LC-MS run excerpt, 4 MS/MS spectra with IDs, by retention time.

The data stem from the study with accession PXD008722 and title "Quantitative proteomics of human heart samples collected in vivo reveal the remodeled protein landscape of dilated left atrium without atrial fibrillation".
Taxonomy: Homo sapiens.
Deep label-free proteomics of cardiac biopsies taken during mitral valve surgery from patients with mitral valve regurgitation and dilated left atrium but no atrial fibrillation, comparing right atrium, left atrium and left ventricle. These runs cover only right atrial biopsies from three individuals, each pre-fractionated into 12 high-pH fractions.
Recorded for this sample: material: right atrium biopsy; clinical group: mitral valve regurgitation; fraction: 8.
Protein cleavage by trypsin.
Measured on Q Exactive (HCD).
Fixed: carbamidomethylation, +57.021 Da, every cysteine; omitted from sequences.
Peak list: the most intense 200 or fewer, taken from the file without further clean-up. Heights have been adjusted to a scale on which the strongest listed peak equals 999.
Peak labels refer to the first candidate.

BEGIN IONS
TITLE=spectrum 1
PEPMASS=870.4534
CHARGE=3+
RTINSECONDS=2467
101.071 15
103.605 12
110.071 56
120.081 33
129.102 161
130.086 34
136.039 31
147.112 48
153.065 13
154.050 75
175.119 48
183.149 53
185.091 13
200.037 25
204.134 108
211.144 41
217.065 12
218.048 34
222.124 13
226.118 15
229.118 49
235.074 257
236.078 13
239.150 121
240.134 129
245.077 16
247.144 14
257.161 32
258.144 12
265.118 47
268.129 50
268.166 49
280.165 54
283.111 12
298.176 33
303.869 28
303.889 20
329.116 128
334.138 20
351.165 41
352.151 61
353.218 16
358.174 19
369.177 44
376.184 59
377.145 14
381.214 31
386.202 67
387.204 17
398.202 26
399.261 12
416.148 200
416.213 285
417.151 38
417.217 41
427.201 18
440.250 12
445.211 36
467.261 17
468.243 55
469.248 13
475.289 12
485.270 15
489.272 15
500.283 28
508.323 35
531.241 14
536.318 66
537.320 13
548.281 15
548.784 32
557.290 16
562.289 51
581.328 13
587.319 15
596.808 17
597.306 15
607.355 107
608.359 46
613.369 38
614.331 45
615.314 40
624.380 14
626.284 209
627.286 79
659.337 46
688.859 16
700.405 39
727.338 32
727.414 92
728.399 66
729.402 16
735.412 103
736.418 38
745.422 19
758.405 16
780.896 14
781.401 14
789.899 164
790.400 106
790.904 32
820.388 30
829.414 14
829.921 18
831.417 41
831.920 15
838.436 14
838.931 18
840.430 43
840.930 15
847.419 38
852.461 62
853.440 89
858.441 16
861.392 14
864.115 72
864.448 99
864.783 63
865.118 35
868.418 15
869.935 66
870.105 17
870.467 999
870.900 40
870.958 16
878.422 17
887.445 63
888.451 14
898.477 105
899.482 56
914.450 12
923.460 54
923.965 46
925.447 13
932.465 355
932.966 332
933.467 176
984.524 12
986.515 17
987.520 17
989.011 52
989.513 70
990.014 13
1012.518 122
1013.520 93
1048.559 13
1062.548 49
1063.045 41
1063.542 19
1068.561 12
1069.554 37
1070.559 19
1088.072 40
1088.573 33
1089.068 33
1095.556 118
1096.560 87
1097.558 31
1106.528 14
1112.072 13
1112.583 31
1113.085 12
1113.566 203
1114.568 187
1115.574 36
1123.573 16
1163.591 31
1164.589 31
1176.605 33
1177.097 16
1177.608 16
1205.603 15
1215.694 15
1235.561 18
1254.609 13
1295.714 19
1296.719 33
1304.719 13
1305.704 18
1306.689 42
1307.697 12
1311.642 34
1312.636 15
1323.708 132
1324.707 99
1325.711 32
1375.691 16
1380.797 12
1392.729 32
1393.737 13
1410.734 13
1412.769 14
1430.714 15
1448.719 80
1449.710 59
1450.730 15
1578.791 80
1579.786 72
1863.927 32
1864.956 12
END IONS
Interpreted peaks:
  147.112 y1 +K
  204.134 y2 +G
  416.213 y4 +PD
  531.241 y5 +D
  659.337 y6 +K
  758.405 y7 +V
  887.445 y8 +E
  986.515 y9 +V
  1123.573 y10 +H
  562.289 y10^2+
  1254.609 y11 +M
  1311.642 y12 +G
  1578.791 y15 +PGL
  789.899 y15^2+
  840.430 y16^2+ +T
  1863.927 y18 +PS
  932.465 y18^2+
  989.011 y19^2+ +L
  1062.548 y20^2+ +F
  1112.072 y21^2+ +V
  1176.605 y22^2+ +E
  257.161 b2 +QK
  386.202 b3 +E
  485.270 b4 +V
  745.422 b6 +FL
  129.102 y1-H2O
  130.086 y1-NH3
  398.202 y4-H2O
  780.896 y15-H2O^2+
  831.417 y16-H2O^2+
  923.460 y18-H2O^2+
  239.150 b2-H2O
  240.134 b2-NH3
  120.081 b2-H2O^2+
  369.177 b3-NH3
  185.091 b3-NH3^2+
  467.261 b4-H2O
  468.243 b4-NH3
  614.331 b5-H2O
  615.314 b5-NH3
  727.414 b6-H2O
  728.399 b6-NH3
  852.461 b16-H2O^2+
  1088.072 b20-H2O^2+
  101.071 a1
  864.115 precursor-H2O^3+
  183.149 int. LP-CO
  211.144 int. LP
  229.118 int. EV
  247.144 int. VF
  258.144 int. KE
  268.166 int. PGL
  280.165 int. LPS-H2O
  298.176 int. LPS
  358.174 int. EVF-H2O
  376.184 int. EVF
  440.250 int. VKDP
  489.272 int. EVFL
  110.071 immonium H
  387.204 b3 isotope
  417.217 y4 isotope
  469.248 b4-NH3 isotope
  729.402 b6-NH3 isotope
  781.401 y15-H2O^2+ isotope
  790.400 y15^2+ isotope
  790.904 y15^2+ 2nd isotope
  831.920 y16-H2O^2+ isotope
  840.930 y16^2+ isotope
  864.448 precursor-H2O^3+ isotope
  864.783 precursor-H2O^3+ 2nd isotope
  865.118 precursor-H2O^3+ 3rd isotope
  888.451 y8 isotope
  923.965 y18-H2O^2+ isotope
  932.966 y18^2+ isotope
  933.467 y18^2+ 2nd isotope
  987.520 y9 isotope
  989.513 y19^2+ isotope
  990.014 y19^2+ 2nd isotope
  1063.045 y20^2+ isotope
  1063.542 y20^2+ 2nd isotope
  1088.573 b20-H2O^2+ isotope
  1089.068 b20-H2O^2+ 2nd isotope
  1112.583 y21^2+ isotope
  1113.085 y21^2+ 2nd isotope
  1177.097 y22^2+ isotope
  1177.608 y22^2+ 2nd isotope
  1312.636 y12 isotope
  1579.786 y15 isotope
Best candidate: QKEVFLPSTPGLGMHVEVKDPDGK with an M+1 precursor
Probability correct: 99%

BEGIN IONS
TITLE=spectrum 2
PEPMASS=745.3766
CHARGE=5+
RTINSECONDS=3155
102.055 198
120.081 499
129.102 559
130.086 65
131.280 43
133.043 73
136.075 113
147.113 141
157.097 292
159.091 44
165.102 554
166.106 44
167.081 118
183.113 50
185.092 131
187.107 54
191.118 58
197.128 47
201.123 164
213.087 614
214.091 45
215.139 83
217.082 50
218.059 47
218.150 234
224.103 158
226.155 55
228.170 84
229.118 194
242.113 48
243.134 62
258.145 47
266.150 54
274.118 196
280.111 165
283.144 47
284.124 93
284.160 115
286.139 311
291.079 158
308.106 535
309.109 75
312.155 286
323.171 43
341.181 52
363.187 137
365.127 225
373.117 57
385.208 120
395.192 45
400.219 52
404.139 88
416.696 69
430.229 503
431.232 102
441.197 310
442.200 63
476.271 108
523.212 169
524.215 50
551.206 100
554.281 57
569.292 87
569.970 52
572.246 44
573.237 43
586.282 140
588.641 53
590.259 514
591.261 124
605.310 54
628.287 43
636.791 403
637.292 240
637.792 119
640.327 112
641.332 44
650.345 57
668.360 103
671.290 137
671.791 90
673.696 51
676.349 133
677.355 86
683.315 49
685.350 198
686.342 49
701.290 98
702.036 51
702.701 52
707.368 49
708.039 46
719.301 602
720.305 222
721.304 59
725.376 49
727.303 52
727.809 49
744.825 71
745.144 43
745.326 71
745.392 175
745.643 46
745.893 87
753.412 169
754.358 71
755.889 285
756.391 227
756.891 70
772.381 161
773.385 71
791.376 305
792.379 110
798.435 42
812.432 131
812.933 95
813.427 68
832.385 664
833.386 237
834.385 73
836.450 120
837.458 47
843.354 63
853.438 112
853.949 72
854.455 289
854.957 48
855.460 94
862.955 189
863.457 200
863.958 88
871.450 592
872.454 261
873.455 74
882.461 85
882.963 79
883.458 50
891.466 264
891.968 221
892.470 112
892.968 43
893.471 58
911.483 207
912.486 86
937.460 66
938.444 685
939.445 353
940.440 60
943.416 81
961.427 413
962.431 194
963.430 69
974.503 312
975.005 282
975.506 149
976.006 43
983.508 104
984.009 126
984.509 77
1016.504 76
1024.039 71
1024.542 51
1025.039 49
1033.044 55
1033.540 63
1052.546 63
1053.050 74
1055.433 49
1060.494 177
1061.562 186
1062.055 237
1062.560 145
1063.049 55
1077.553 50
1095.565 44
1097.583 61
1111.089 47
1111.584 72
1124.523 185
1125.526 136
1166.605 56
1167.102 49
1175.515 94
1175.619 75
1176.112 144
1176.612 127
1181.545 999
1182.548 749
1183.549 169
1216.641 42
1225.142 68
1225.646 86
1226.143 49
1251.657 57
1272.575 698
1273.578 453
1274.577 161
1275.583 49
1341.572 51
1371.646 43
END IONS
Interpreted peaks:
  147.113 y1 +K
  218.150 y2 +A
  430.229 y4 +PD
  590.259 y5 +C
  719.301 y6 +E
  832.385 y7 +L
  416.696 y7^2+
  961.427 y8 +E
  1060.494 y9 +V
  1175.515 y10 +D
  1272.575 y11 +P
  636.791 y11^2+
  1371.646 y12 +V
  228.170 b2 +VK
  400.219 b4 +GD
  586.282 b6 +AD
  685.350 b7 +V
  772.381 b8 +S
  871.450 b9 +V
  755.889 b15^2+
  812.432 b16^2+ +L
  862.955 b17^2+ +T
  891.466 b18^2+ +G
  983.508 b20^2+ +PS
  1033.044 b21^2+ +V
  1061.562 b22^2+ +G
  708.039 b22^3+
  1111.089 b23^2+ +V
  1225.142 b25^2+ +EV
  129.102 y1-H2O
  130.086 y1-NH3
  201.123 y2-NH3
  572.246 y5-H2O
  573.237 y5-NH3
  701.290 y6-H2O
  943.416 y8-H2O
  791.376 y14-H2O^2+
  853.438 b9-H2O
  882.461 b18-H2O^2+
  974.503 b20-H2O^2+
  1024.039 b21-H2O^2+
  1052.546 b22-H2O^2+
  1166.605 b24-H2O^2+
  157.097 int. VG
  167.081 int. PS-H2O
  185.092 int. PS
  187.107 int. VS
  197.128 int. VP
  213.087 int. PD
  215.139 int. LT
  224.103 int. GPS-H2O
  226.155 int. PK
  229.118 int. DL
  242.113 int. GPS
  243.134 int. LE
  266.150 int. SVP-H2O
  284.124 int. PDA
  284.160 int. SVP
  286.139 int. ADV
  312.155 int. VPD
  341.181 int. GPSV
  373.117 int. CPD
  385.208 int. VGVE
  441.197 int. EVPD
  554.281 int. PDVEL
  569.292 int. PSVGVE
  640.327 int. PKLEGD
  102.055 immonium E
  133.043 immonium C(cam)
  214.091 int. PD isotope
  431.232 y4 isotope
  442.200 int. EVPD isotope
  591.261 y5 isotope
  637.292 y11^2+ isotope
  637.792 y11^2+ 2nd isotope
  641.332 int. PKLEGD isotope
  720.305 y6 isotope
  721.304 y6 2nd isotope
  756.391 b15^2+ isotope
  756.891 b15^2+ 2nd isotope
  773.385 b8 isotope
  812.933 b16^2+ isotope
  833.386 y7 isotope
  834.385 y7 2nd isotope
  863.457 b17^2+ isotope
  863.958 b17^2+ 2nd isotope
  872.454 b9 isotope
  873.455 b9 2nd isotope
  882.963 b18-H2O^2+ isotope
  883.458 b18-H2O^2+ 2nd isotope
  891.968 b18^2+ isotope
  892.470 b18^2+ 2nd isotope
  892.968 b18^2+ 3rd isotope
  962.431 y8 isotope
  963.430 y8 2nd isotope
  975.005 b20-H2O^2+ isotope
  975.506 b20-H2O^2+ 2nd isotope
  976.006 b20-H2O^2+ 3rd isotope
  984.009 b20^2+ isotope
  984.509 b20^2+ 2nd isotope
  1024.542 b21-H2O^2+ isotope
  1025.039 b21-H2O^2+ 2nd isotope
  1033.540 b21^2+ isotope
  1053.050 b22-H2O^2+ isotope
  1062.055 b22^2+ isotope
  1062.560 b22^2+ 2nd isotope
  1111.584 b23^2+ isotope
  1167.102 b24-H2O^2+ isotope
  1225.646 b25^2+ isotope
  1226.143 b25^2+ 2nd isotope
  1273.578 y11 isotope
  1274.577 y11 2nd isotope
  1275.583 y11 3rd isotope
Best candidate: VKGDADVSVPKLEGDLTGPSVGVEVPDVELECPDAK with an M+2 precursor
Probability correct: 99%

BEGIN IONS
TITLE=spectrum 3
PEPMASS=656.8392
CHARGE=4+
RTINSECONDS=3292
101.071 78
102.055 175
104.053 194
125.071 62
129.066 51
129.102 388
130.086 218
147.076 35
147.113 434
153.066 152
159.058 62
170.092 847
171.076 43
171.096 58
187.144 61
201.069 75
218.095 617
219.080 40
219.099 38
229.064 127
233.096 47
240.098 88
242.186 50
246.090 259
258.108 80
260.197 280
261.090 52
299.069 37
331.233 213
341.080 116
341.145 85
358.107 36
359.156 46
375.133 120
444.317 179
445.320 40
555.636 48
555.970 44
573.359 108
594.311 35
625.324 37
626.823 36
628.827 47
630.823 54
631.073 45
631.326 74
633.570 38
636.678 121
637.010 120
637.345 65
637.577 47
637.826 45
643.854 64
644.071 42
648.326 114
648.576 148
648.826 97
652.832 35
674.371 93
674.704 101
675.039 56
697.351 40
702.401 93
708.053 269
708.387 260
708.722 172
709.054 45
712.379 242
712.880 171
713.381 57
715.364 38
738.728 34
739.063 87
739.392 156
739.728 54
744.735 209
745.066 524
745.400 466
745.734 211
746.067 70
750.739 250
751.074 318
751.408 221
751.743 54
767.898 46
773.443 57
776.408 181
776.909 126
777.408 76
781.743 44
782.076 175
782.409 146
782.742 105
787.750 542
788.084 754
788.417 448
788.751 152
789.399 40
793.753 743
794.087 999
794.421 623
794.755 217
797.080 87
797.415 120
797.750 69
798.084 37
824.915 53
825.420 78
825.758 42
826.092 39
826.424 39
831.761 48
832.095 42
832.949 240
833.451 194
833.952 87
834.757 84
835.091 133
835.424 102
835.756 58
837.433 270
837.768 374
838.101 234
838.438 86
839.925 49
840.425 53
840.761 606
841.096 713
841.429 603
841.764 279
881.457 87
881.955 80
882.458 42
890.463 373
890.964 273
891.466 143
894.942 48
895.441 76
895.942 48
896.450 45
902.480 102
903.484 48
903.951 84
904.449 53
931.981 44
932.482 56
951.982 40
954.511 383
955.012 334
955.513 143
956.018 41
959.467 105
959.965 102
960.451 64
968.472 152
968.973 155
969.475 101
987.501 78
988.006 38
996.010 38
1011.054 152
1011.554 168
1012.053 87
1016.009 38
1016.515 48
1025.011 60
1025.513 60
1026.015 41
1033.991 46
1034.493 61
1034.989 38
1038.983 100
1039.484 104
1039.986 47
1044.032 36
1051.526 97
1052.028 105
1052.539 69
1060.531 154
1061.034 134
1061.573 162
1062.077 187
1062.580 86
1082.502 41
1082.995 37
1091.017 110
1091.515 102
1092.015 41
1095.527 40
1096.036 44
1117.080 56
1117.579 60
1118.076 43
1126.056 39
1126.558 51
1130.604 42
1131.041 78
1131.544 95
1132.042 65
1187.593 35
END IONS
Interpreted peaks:
  147.113 y1 +K
  260.197 y2 +L
  331.233 y3 +A
  444.317 y4 +I
  573.359 y5 +Q[+0.9840]
  702.401 y6 +E
  773.443 y7 +A
  902.480 y8 +E
  643.854 y11^2+ +RLD
  712.379 y12^2+ +H
  776.408 y13^2+ +Q
  832.949 y14^2+ +L
  555.636 y14^3+
  890.463 y15^2+ +D
  954.511 y16^2+ +K
  636.678 y16^3+
  1011.054 y17^2+ +I
  674.371 y17^3+
  1061.573 y18^2+ +T
  708.053 y18^3+
  750.739 y19^3+ +Q
  793.753 y20^3+ +E
  837.433 y21^3+ +M
  246.090 b2 +NM
  375.133 b3 +E
  960.451 b8
  1091.017 b18^2+
  129.102 y1-H2O
  130.086 y1-NH3
  242.186 y2-H2O
  767.898 y13-NH3^2+
  881.457 y15-H2O^2+
  229.064 b2-NH3
  358.107 b3-NH3
  1082.502 b18-NH3^2+
  218.095 a2
  233.096 int. ME-CO
  240.098 int. EQ-H2O
  258.108 int. EQ
  261.090 int. ME
  341.145 int. EQT-H2O
  359.156 int. EQT
  101.071 immonium Q
  102.055 immonium E
  104.053 immonium M
  219.099 a2 isotope
  445.320 y4 isotope
  555.970 y14^3+ isotope
  637.010 y16^3+ isotope
  637.345 y16^3+ 2nd isotope
  674.704 y17^3+ isotope
  675.039 y17^3+ 2nd isotope
  708.387 y18^3+ isotope
  708.722 y18^3+ 2nd isotope
  709.054 y18^3+ 3rd isotope
  712.880 y12^2+ isotope
  713.381 y12^2+ 2nd isotope
  751.074 y19^3+ isotope
  751.408 y19^3+ 2nd isotope
  751.743 y19^3+ 3rd isotope
  776.909 y13^2+ isotope
  777.408 y13^2+ 2nd isotope
  794.087 y20^3+ isotope
  794.421 y20^3+ 2nd isotope
  794.755 y20^3+ 3rd isotope
  833.451 y14^2+ isotope
  833.952 y14^2+ 2nd isotope
  837.768 y21^3+ isotope
  838.101 y21^3+ 2nd isotope
  838.438 y21^3+ 3rd isotope
  881.955 y15-H2O^2+ isotope
  882.458 y15-H2O^2+ 2nd isotope
  890.964 y15^2+ isotope
  891.466 y15^2+ 2nd isotope
  903.484 y8 isotope
  955.012 y16^2+ isotope
  955.513 y16^2+ 2nd isotope
  956.018 y16^2+ 3rd isotope
  1011.554 y17^2+ isotope
  1012.053 y17^2+ 2nd isotope
  1062.077 y18^2+ isotope
  1062.580 y18^2+ 2nd isotope
  1082.995 b18-NH3^2+ isotope
  1091.515 b18^2+ isotope
  1092.015 b18^2+ 2nd isotope
Best candidate: NMEQTIKDLQHRLDEAEQ[+0.9840]IALK
Probability correct: 99%

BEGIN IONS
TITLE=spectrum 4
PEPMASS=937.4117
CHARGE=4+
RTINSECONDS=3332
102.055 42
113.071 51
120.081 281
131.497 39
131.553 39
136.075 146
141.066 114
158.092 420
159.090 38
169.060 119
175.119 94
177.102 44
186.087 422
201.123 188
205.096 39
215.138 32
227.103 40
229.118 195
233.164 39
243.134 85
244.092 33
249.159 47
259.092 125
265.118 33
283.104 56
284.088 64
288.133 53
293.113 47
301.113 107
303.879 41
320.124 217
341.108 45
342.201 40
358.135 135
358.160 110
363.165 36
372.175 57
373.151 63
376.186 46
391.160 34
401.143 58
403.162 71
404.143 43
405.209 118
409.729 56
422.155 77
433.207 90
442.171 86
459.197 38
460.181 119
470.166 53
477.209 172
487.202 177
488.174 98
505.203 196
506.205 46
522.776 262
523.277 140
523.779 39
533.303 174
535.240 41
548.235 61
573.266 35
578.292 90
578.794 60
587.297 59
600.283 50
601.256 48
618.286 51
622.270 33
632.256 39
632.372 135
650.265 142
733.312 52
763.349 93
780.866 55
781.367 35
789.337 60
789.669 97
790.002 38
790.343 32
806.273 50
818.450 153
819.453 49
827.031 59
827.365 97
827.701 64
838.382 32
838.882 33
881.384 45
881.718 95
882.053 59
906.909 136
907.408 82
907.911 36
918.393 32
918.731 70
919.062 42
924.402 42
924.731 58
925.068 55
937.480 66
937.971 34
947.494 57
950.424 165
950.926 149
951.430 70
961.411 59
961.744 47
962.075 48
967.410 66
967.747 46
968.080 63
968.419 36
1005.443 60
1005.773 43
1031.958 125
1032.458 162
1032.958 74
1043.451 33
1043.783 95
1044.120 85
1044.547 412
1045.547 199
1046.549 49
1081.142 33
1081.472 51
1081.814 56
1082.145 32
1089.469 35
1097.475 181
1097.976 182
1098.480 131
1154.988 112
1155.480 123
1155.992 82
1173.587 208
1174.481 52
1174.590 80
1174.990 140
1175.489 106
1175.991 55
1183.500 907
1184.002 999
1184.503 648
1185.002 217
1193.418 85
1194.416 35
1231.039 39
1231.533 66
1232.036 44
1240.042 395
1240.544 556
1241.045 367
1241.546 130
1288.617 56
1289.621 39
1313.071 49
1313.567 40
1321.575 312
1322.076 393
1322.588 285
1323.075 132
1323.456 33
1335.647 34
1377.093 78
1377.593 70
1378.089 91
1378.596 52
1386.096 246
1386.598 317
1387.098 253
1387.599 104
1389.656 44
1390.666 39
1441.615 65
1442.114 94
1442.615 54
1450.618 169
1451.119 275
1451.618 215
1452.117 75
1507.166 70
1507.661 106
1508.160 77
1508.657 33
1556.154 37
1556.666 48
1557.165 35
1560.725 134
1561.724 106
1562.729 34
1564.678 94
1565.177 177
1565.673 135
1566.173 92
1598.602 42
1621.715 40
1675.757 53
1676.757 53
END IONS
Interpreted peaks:
  175.119 y1 +R
  405.209 y3 +TE
  533.303 y4 +K
  632.372 y5 +V
  818.450 y6 +W
  409.729 y6^2+
  947.494 y7 +E
  1044.547 y8 +P
  522.776 y8^2+
  1173.587 y9 +E
  587.297 y9^2+
  1288.617 y10 +D
  1389.656 y11 +T
  1560.725 y13 +GN
  780.866 y13^2+
  1675.757 y14 +D
  838.382 y14^2+
  906.909 y15^2+ +H
  950.424 y16^2+ +S
  1031.958 y17^2+ +Y
  1097.475 y18^2+ +M
  1154.988 y19^2+ +D
  1183.500 y20^2+ +G
  789.337 y20^3+
  1240.042 y21^2+ +I
  827.031 y21^3+
  1321.575 y22^2+ +Y
  881.384 y22^3+
  1386.096 y23^2+ +E
  924.402 y23^3+
  1450.618 y24^2+ +E
  967.410 y24^3+
  1507.166 y25^2+ +L
  1564.678 y26^2+ +D
  1043.451 y26^3+
  1081.142 y27^3+ +I
  186.087 b2 +NA
  301.113 b3 +D
  358.135 b4 +G
  505.203 b5 +F
  618.286 b6 +I
  733.312 b7 +D
  578.292 y9-H2O^2+
  1174.990 y20-NH3^2+
  1231.039 y21-H2O^2+
  1231.533 y21-NH3^2+
  1313.071 y22-NH3^2+
  1377.093 y23-H2O^2+
  1441.615 y24-H2O^2+
  1556.154 y26-NH3^2+
  169.060 b2-NH3
  283.104 b3-H2O
  284.088 b3-NH3
  341.108 b4-NH3
  488.174 b5-NH3
  601.256 b6-NH3
  158.092 a2
  477.209 a5
  177.102 int. GF-CO
  201.123 int. ID-CO
  205.096 int. GF
  215.138 int. LE-CO
  227.103 int. EP
  229.118 int. ID
  243.134 int. LE
  244.092 int. ADG
  259.092 int. EE
  265.118 int. EY-CO
  293.113 int. EY
  320.124 int. DGF
  342.201 int. IDL
  358.160 int. DLE
  372.175 int. LEE
  376.186 int. FID
  391.160 int. ADGF
  404.143 int. EEY-H2O
  422.155 int. EEY
  433.207 int. DGFI
  487.202 int. DLEE
  535.240 int. LEEY
  102.055 immonium E
  120.081 immonium F
  136.075 immonium Y
  159.090 immonium W
  506.205 b5 isotope
  523.277 y8^2+ isotope
  523.779 y8^2+ 2nd isotope
  578.794 y9-H2O^2+ isotope
  781.367 y13^2+ isotope
  789.669 y20^3+ isotope
  790.002 y20^3+ 2nd isotope
  790.343 y20^3+ 3rd isotope
  819.453 y6 isotope
  827.365 y21^3+ isotope
  827.701 y21^3+ 2nd isotope
  838.882 y14^2+ isotope
  881.718 y22^3+ isotope
  882.053 y22^3+ 2nd isotope
  907.408 y15^2+ isotope
  907.911 y15^2+ 2nd isotope
  924.731 y23^3+ isotope
  925.068 y23^3+ 2nd isotope
  950.926 y16^2+ isotope
  951.430 y16^2+ 2nd isotope
  967.747 y24^3+ isotope
  968.080 y24^3+ 2nd isotope
  968.419 y24^3+ 3rd isotope
  1032.458 y17^2+ isotope
  1032.958 y17^2+ 2nd isotope
  1043.783 y26^3+ isotope
  1044.120 y26^3+ 2nd isotope
  1045.547 y8 isotope
  1046.549 y8 2nd isotope
  1081.472 y27^3+ isotope
  1081.814 y27^3+ 2nd isotope
  1082.145 y27^3+ 3rd isotope
  1097.976 y18^2+ isotope
  1098.480 y18^2+ 2nd isotope
  1155.480 y19^2+ isotope
  1174.590 y9 isotope
  1175.489 y20-NH3^2+ isotope
  1175.991 y20-NH3^2+ 2nd isotope
  1184.002 y20^2+ isotope
  1184.503 y20^2+ 2nd isotope
  1185.002 y20^2+ 3rd isotope
  1232.036 y21-NH3^2+ isotope
  1240.544 y21^2+ isotope
  1241.045 y21^2+ 2nd isotope
  1241.546 y21^2+ 3rd isotope
  1289.621 y10 isotope
  1313.567 y22-NH3^2+ isotope
  1322.076 y22^2+ isotope
  1322.588 y22^2+ 2nd isotope
  1377.593 y23-H2O^2+ isotope
  1378.089 y23-H2O^2+ 2nd isotope
  1378.596 y23-H2O^2+ 3rd isotope
  1386.598 y23^2+ isotope
  1387.098 y23^2+ 2nd isotope
  1387.599 y23^2+ 3rd isotope
  1390.666 y11 isotope
  1442.114 y24-H2O^2+ isotope
  1442.615 y24-H2O^2+ 2nd isotope
  1451.119 y24^2+ isotope
  1451.618 y24^2+ 2nd isotope
  1452.117 y24^2+ 3rd isotope
  1507.661 y25^2+ isotope
  1508.160 y25^2+ 2nd isotope
  1508.657 y25^2+ 3rd isotope
  1556.666 y26-NH3^2+ isotope
  1557.165 y26-NH3^2+ 2nd isotope
  1561.724 y13 isotope
  1562.729 y13 2nd isotope
  1565.177 y26^2+ isotope
  1565.673 y26^2+ 2nd isotope
  1566.173 y26^2+ 3rd isotope
  1676.757 y14 isotope
Best candidate: NADGFIDLEEYIGDMYSHDGNTDEPEWVKTER with an M+1 precursor
Probability correct: 99%